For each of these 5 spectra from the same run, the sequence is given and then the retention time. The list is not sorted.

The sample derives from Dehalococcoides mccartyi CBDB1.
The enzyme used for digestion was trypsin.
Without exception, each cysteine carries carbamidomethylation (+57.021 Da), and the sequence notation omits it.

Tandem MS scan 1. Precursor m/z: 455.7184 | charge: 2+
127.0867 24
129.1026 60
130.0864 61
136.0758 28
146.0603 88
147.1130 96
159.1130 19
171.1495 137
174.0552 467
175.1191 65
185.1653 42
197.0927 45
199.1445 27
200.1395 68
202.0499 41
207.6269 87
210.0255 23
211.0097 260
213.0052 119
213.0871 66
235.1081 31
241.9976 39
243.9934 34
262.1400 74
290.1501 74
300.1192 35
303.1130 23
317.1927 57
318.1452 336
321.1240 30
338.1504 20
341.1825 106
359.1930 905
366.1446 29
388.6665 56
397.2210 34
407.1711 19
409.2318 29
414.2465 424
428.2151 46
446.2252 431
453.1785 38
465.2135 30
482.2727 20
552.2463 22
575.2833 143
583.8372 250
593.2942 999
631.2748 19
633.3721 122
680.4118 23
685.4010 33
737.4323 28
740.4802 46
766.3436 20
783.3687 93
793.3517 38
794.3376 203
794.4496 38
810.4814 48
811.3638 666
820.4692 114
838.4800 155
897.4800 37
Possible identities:
1. VW(diox)FSPDK, 90%
Fragment matches:
127.0867 24 none
129.1026 60 y1-H2O+
130.0864 61 y1-NH3+
136.0758 28 none
146.0603 88 none
147.1130 96 y1+
159.1130 19 none
171.1495 137 none
174.0552 467 none
175.1191 65 none
185.1653 42 none
197.0927 45 none
199.1445 27 none
200.1395 68 none
202.0499 41 none
207.6269 87 none
210.0255 23 none
211.0097 260 none
213.0052 119 none
213.0871 66 int. PD
235.1081 31 int. FS
241.9976 39 none
243.9934 34 none
262.1400 74 y2+
290.1501 74 a2+
300.1192 35 int. SPD
303.1130 23 none
317.1927 57 none
318.1452 336 b2+
321.1240 30 none
338.1504 20 int. W(diox)F-CO
341.1825 106 y3-H2O+
359.1930 905 y3+
366.1446 29 int. W(diox)F
388.6665 56 none
397.2210 34 none
407.1711 19 none
409.2318 29 none
414.2465 424 none
428.2151 46 y4-H2O+
446.2252 431 y4+
453.1785 38 int. W(diox)FS
465.2135 30 b3+
482.2727 20 none
552.2463 22 b4+
575.2833 143 y5-H2O+
583.8372 250 none
593.2942 999 y5+
631.2748 19 none
633.3721 122 none
680.4118 23 none
685.4010 33 none
737.4323 28 none
740.4802 46 none
766.3436 20 none
783.3687 93 none
793.3517 38 y6-H2O+
794.3376 203 y6-NH3+
794.4496 38 none
810.4814 48 none
811.3638 666 y6+
820.4692 114 none
838.4800 155 none
897.4800 37 none
Retention time: 45.0 min

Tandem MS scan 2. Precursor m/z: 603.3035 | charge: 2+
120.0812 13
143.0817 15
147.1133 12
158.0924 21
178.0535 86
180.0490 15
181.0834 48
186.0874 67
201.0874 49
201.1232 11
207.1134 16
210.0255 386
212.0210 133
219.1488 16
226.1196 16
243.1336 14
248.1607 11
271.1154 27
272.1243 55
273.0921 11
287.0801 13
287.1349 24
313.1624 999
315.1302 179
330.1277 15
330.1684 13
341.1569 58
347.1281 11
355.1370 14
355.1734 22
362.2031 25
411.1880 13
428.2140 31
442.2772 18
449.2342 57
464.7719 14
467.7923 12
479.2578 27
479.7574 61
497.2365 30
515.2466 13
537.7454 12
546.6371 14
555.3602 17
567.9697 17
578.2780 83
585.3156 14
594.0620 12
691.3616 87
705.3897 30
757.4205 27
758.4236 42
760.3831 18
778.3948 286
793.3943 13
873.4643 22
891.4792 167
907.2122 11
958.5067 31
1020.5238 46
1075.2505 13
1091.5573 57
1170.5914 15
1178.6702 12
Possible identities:
1. (carb)-AAELSLESNTK, 85%
Fragment matches:
120.0812 13 none
143.0817 15 none
147.1133 12 y1+
158.0924 21 a2+
178.0535 86 none
180.0490 15 none
181.0834 48 none
186.0874 67 b2+
201.0874 49 none
201.1232 11 none
207.1134 16 none
210.0255 386 none
212.0210 133 none
219.1488 16 none
226.1196 16 none
243.1336 14 none
248.1607 11 y2+
271.1154 27 none
272.1243 55 none
273.0921 11 none
287.0801 13 none
287.1349 24 a3+
313.1624 999 none
315.1302 179 b3+
330.1277 15 none
330.1684 13 int. ELS
341.1569 58 none
347.1281 11 none
355.1370 14 none
355.1734 22 none
362.2031 25 y3+
411.1880 13 none
428.2140 31 b4+
442.2772 18 none
449.2342 57 y4+
464.7719 14 none
467.7923 12 none
479.2578 27 none
479.7574 61 none
497.2365 30 b5-H2O+
515.2466 13 b5+
537.7454 12 none
546.6371 14 none
555.3602 17 none
567.9697 17 none
578.2780 83 y5+
585.3156 14 none
594.0620 12 none
691.3616 87 y6+
705.3897 30 none
757.4205 27 none
758.4236 42 none
760.3831 18 y7-H2O+
778.3948 286 y7+
793.3943 13 none
873.4643 22 y8-H2O+
891.4792 167 y8+
907.2122 11 none
958.5067 31 none
1020.5238 46 y9+
1075.2505 13 none
1091.5573 57 y10+
1170.5914 15 none
1178.6702 12 none
Retention time: 56.2 min

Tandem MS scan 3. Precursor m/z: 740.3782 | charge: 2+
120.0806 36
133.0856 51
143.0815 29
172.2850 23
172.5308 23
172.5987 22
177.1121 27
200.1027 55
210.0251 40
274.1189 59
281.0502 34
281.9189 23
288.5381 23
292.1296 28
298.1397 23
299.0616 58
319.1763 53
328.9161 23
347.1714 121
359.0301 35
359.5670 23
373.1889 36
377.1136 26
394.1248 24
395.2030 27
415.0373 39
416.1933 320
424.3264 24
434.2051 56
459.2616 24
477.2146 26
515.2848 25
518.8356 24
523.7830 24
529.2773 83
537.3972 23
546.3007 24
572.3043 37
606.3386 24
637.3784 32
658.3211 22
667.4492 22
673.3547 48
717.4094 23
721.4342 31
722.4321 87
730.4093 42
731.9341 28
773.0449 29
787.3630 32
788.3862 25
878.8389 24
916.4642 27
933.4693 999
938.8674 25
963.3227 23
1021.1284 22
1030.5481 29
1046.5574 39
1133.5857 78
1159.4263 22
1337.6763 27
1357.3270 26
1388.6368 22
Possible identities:
1. (carb)-VGFSIPYTGPAAEK, 90%
Fragment matches:
120.0806 36 imm(F)
133.0856 51 none
143.0815 29 b1+
172.2850 23 none
172.5308 23 none
172.5987 22 none
177.1121 27 none
200.1027 55 b2+
210.0251 40 none
274.1189 59 int. GFS-H2O
281.0502 34 none
281.9189 23 none
288.5381 23 none
292.1296 28 int. GFS
298.1397 23 none
299.0616 58 none
319.1763 53 a3+
328.9161 23 none
347.1714 121 b3+
359.0301 35 none
359.5670 23 none
373.1889 36 none
377.1136 26 none
394.1248 24 none
395.2030 27 none
415.0373 39 none
416.1933 320 b4-H2O+
424.3264 24 none
434.2051 56 b4+
459.2616 24 none
477.2146 26 none
515.2848 25 y5+
518.8356 24 none
523.7830 24 y10++
529.2773 83 b5-H2O+
537.3972 23 none
546.3007 24 none
572.3043 37 y6+
606.3386 24 none
637.3784 32 none
658.3211 22 none
667.4492 22 none
673.3547 48 y7+
717.4094 23 none
721.4342 31 none
722.4321 87 none
730.4093 42 none
731.9341 28 none
773.0449 29 none
787.3630 32 none
788.3862 25 none
878.8389 24 none
916.4642 27 none
933.4693 999 y9+
938.8674 25 none
963.3227 23 none
1021.1284 22 none
1030.5481 29 none
1046.5574 39 y10+
1133.5857 78 y11+
1159.4263 22 none
1337.6763 27 y13+
1357.3270 26 none
1388.6368 22 none
Retention time: 86.8 min

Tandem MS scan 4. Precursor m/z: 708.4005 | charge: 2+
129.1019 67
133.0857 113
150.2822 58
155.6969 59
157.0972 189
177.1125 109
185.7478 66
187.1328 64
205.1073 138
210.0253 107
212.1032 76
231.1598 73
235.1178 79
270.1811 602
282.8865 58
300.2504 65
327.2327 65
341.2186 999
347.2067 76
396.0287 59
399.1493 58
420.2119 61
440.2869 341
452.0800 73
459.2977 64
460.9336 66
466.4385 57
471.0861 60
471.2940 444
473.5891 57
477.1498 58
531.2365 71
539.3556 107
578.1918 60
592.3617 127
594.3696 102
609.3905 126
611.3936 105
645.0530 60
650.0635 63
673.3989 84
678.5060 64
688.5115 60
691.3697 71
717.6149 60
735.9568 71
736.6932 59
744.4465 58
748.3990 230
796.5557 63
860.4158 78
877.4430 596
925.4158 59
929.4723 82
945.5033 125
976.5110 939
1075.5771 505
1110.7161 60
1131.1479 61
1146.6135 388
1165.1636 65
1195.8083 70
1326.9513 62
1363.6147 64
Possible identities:
1. (carb)-LLAVVENYPNLK, 85%
Fragment matches:
129.1019 67 a1+
133.0857 113 none
150.2822 58 none
155.6969 59 none
157.0972 189 b1+
177.1125 109 none
185.7478 66 none
187.1328 64 none
205.1073 138 none
210.0253 107 none
212.1032 76 int. PN
231.1598 73 none
235.1178 79 none
270.1811 602 b2+
282.8865 58 none
300.2504 65 none
327.2327 65 none
341.2186 999 b3+
347.2067 76 none
396.0287 59 none
399.1493 58 none
420.2119 61 none
440.2869 341 b4+
452.0800 73 none
459.2977 64 none
460.9336 66 none
466.4385 57 none
471.0861 60 none
471.2940 444 y4+
473.5891 57 none
477.1498 58 none
531.2365 71 none
539.3556 107 b5+
578.1918 60 none
592.3617 127 none
594.3696 102 none
609.3905 126 none
611.3936 105 none
645.0530 60 none
650.0635 63 none
673.3989 84 none
678.5060 64 none
688.5115 60 none
691.3697 71 none
717.6149 60 none
735.9568 71 none
736.6932 59 none
744.4465 58 none
748.3990 230 y6+
796.5557 63 none
860.4158 78 y7-NH3+
877.4430 596 y7+
925.4158 59 none
929.4723 82 none
945.5033 125 b8+
976.5110 939 y8+
1075.5771 505 y9+
1110.7161 60 none
1131.1479 61 none
1146.6135 388 y10+
1165.1636 65 none
1195.8083 70 none
1326.9513 62 none
1363.6147 64 none
Retention time: 96.1 min

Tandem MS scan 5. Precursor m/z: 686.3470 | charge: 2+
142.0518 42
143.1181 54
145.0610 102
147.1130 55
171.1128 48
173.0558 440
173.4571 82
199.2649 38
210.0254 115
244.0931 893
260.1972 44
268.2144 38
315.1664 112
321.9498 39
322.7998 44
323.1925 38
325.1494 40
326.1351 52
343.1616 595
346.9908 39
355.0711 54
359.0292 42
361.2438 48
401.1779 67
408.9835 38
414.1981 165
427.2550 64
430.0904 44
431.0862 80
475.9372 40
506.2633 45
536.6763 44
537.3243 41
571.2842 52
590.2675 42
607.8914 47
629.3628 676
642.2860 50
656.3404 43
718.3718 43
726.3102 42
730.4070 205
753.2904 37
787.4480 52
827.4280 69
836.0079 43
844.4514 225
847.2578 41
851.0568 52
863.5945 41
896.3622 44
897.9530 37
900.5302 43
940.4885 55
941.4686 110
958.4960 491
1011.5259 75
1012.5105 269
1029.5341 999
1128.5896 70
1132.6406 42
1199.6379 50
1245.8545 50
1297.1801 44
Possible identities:
1. (carb)-EAVANNTPGNTLK, 90%
Fragment matches:
142.0518 42 none
143.1181 54 int. AV-CO
145.0610 102 a1+
147.1130 55 y1+
171.1128 48 int. AV
173.0558 440 b1+
173.4571 82 none
199.2649 38 none
210.0254 115 none
244.0931 893 b2+
260.1972 44 y2+
268.2144 38 none
315.1664 112 a3+
321.9498 39 none
322.7998 44 none
323.1925 38 none
325.1494 40 b3-H2O+
326.1351 52 none
343.1616 595 b3+
346.9908 39 none
355.0711 54 none
359.0292 42 none
361.2438 48 y3+
401.1779 67 int. ANNT
408.9835 38 none
414.1981 165 b4+
427.2550 64 none
430.0904 44 none
431.0862 80 none
475.9372 40 none
506.2633 45 y10-H2O++
536.6763 44 none
537.3243 41 none
571.2842 52 none
590.2675 42 none
607.8914 47 none
629.3628 676 y6+
642.2860 50 b6+
656.3404 43 none
718.3718 43 none
726.3102 42 b7-NH3+
730.4070 205 y7+
753.2904 37 none
787.4480 52 none
827.4280 69 y8-NH3+
836.0079 43 none
844.4514 225 y8+
847.2578 41 none
851.0568 52 none
863.5945 41 none
896.3622 44 none
897.9530 37 none
900.5302 43 none
940.4885 55 y9-H2O+
941.4686 110 y9-NH3+
958.4960 491 y9+
1011.5259 75 y10-H2O+
1012.5105 269 y10-NH3+
1029.5341 999 y10+
1128.5896 70 none
1132.6406 42 none
1199.6379 50 y12+
1245.8545 50 none
1297.1801 44 none
Retention time: 41.9 min